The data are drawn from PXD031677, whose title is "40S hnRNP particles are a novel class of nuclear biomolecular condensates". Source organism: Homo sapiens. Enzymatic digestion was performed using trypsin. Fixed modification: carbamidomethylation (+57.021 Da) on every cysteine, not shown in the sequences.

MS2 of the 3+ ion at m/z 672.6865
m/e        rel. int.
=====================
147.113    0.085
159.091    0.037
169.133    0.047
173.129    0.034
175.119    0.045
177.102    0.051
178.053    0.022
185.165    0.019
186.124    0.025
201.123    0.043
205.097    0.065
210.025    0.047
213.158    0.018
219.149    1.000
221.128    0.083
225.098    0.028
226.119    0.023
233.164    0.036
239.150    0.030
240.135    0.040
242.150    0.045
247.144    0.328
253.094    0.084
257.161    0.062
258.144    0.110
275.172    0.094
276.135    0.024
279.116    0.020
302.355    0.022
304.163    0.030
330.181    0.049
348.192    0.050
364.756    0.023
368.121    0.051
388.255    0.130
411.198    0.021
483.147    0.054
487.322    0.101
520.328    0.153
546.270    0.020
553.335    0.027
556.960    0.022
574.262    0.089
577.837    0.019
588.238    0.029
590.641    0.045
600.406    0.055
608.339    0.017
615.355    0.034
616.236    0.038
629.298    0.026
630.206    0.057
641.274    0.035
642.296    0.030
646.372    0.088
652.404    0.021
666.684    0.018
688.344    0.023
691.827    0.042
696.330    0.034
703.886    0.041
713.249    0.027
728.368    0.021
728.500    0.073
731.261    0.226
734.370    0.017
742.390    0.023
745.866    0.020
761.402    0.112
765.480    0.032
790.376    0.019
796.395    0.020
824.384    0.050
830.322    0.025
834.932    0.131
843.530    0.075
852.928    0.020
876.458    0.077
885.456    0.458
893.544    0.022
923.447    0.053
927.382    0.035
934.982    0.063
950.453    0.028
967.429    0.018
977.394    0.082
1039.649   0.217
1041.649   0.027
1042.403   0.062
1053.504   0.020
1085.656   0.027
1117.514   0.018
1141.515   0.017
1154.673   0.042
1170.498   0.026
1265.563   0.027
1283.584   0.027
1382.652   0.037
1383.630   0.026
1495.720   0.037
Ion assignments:
147.113: y1 +K
275.172: y2 +Q
388.255: y3 +L
487.322: y4 +V
600.406: y5 +I
728.500: y6 +K
364.756: y6 2+
843.530: y7 +D
1039.649: y9 +PV
520.328: y9 2+
1154.673: y10 +D
577.837: y10 2+
646.372: y11 2+ +H
703.886: y12 2+ +D
761.402: y13 2+ +D
834.932: y14 2+ +F
556.960: y14 3+
885.456: y15 2+ +T
590.641: y15 3+
934.982: y16 2+ +V
247.144: b2 +FV
348.192: b3 +T
977.394: b8
257.161: y2-H2O
258.144: y2-NH3
876.458: y15-H2O 2+
330.181: b3-H2O
219.149: a2
666.684: precursor-H2O 3+
173.129: int(VT-CO)
185.165: int(IV-CO)
201.123: int(VT)
213.158: int(IV)
225.098: int(DH-CO)
242.150: int(LQ)
253.094: int(DH)
368.121: int(DDH)
483.147: int(DDHD)
553.335: int(PVDKI)
652.404: int(PVDKIV)
Top candidate: FVTFDDHDPVDKIVLQK [very strong]
Calculated mass: 2015.0364 Da
Precursor error: +0.6 ppm
Intensity explained: 66%
Bond coverage: 15 of 16
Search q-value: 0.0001
From protein: Heterogeneous nuclear ribonucleoproteins A2/B1 (HNRNPA2B1, P22626)
Residues: 157-173
Species: Homo sapiens
Peptide ends: one end was not made by the enzyme